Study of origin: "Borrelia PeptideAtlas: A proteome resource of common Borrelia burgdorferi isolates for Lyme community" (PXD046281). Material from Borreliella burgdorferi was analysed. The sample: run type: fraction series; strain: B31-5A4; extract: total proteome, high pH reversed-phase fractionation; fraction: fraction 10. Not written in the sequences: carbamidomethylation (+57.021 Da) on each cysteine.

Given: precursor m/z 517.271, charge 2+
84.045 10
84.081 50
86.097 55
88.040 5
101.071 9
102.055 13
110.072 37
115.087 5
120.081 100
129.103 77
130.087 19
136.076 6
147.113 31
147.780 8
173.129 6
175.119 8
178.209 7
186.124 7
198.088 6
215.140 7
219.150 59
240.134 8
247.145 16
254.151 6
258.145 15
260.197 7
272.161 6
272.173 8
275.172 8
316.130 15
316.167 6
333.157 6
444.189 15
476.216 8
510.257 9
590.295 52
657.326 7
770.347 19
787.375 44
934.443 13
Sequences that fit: none found
Precursor neutral mass: 1032.527 Da